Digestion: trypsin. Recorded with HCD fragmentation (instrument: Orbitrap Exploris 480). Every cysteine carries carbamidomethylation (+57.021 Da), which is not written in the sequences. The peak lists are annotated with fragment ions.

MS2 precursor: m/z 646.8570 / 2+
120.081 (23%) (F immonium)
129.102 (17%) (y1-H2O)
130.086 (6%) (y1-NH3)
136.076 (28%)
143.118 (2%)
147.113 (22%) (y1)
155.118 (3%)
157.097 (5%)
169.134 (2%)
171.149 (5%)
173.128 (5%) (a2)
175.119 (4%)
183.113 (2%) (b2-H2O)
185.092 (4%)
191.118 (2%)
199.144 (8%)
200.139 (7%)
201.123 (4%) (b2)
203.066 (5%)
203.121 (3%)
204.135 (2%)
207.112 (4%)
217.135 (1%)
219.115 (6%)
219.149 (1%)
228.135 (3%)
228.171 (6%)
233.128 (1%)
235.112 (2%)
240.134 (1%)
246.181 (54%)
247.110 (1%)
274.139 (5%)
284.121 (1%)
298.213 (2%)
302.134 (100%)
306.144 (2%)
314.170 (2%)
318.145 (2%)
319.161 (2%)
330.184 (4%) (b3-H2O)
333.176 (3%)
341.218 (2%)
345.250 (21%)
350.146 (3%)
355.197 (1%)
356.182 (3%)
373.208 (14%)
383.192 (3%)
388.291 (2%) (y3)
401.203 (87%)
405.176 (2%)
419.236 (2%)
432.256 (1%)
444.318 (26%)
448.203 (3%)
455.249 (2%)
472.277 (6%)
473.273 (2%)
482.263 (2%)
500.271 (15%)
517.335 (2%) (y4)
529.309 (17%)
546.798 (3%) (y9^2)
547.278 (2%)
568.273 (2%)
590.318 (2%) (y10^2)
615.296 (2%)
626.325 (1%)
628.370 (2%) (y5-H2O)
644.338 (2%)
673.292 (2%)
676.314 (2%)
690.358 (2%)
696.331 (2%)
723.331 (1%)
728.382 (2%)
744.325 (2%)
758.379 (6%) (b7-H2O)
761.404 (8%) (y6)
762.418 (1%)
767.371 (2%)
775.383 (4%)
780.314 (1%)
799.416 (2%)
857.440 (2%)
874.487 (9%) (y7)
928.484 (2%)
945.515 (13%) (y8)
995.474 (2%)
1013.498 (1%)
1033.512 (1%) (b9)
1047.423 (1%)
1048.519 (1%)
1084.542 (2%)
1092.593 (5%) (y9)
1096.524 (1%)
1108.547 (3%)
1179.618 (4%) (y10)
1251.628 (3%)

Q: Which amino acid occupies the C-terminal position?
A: Lysine, K.

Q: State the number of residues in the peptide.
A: The peptide has 11 residues.

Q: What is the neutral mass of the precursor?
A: 1291.699 Da, the result of (m/z minus 1.00728) times 2.

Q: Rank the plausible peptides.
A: LSFALDEEKIK - 99%
Another precursor seems to contribute: NLLPHDPPEAVNDPSGIR/3 at m/z 647.66, with y1 (175.119); b2 (228.135); b3 (341.218); y4 (432.256); y5 (529.309); y6 (644.338); b6 (690.358); y9 (928.484); b9 (1013.498); b10 (1084.542); y12 (1251.628)